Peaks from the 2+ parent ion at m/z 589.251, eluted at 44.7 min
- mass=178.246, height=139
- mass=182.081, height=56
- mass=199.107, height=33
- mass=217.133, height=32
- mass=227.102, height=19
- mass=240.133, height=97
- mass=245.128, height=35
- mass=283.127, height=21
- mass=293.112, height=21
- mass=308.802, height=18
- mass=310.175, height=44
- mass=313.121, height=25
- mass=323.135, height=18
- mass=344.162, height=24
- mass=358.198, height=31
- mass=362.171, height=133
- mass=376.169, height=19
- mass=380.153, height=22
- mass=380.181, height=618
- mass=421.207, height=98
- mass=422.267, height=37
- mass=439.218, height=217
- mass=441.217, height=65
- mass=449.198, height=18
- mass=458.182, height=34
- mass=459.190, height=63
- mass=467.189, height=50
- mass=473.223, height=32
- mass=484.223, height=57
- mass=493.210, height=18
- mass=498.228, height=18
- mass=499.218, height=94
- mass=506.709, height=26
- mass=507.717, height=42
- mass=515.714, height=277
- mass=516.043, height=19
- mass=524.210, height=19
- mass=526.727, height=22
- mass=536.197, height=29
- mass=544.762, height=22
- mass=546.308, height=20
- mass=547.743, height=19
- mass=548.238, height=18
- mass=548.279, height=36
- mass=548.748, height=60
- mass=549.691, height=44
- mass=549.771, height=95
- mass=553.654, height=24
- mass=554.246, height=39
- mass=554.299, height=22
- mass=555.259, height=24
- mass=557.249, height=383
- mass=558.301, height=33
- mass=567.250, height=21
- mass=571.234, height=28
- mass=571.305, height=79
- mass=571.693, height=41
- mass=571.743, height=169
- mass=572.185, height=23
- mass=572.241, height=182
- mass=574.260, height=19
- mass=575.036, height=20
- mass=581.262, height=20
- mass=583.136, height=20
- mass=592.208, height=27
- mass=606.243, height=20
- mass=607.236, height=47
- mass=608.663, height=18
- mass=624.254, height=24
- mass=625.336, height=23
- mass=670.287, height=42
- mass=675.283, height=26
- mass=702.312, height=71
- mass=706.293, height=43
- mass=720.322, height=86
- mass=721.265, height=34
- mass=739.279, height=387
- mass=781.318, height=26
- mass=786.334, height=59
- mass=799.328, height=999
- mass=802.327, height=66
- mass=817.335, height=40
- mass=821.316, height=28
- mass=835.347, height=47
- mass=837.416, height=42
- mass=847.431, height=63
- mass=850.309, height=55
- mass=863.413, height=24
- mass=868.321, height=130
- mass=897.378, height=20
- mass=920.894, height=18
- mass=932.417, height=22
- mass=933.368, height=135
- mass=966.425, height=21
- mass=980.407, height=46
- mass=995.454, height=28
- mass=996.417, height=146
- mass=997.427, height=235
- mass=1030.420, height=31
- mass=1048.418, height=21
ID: FPM[+15.9949]TMDEKY (80%) / FPMTM[+15.9949]DEKY (20%)
The fragments leave the site open.
Protein match: Cullin-3 (CUL3, Q13618)
Measured neutral mass: 1176.487 Da
Fragment assignments for the first candidate: [(182.081, "y1"), (217.133, "a2"), (245.128, "b2"), (310.175, "y2"), (421.207, "y3-H2O"), (439.218, "y3"), (458.182, "y7-H2O²⁺"), (467.189, "y7²⁺"), (493.210, "b4"), (506.709, "y8-H2O²⁺"), (515.714, "y8²⁺"), (554.246, "y4"), (557.249, "prec-CH4SO²⁺"), (592.208, "internal PM[+15.9949]TMD"), (606.243, "b5-H2O"), (624.254, "b5"), (675.283, "b6-CH4SO"), (721.265, "b6-H2O"), (739.279, "b6"), (786.334, "y6"), (850.309, "b7-H2O"), (868.321, "b7"), (932.417, "b8-CH4SO"), (933.368, "y7"), (966.425, "y8-CH4SO"), (996.417, "b8"), (1030.420, "y8")]
Likely co-fragmented peptide: M[+15.9949]PVDPNEPTY [z=2] - y2 283.127, b3 344.162, y3 380.181, b4 459.190, b6 670.287, y6 720.322, b7 799.328, y7 835.347, b9 997.427

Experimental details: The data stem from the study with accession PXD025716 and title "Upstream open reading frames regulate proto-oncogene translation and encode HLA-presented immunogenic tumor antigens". Source species: Homo sapiens. Recorded for this sample: material: CD34-enriched hematopoietic progenitor cells from mobilized blood; clinical group: benign (no hematological malignancy); extract: HLA class I peptides (W6/32 immunoaffinity); method: nano-LC-MS/MS, Orbitrap Fusion Lumos, CID, positive. No protease was added before measurement. Acquired with CID fragmentation.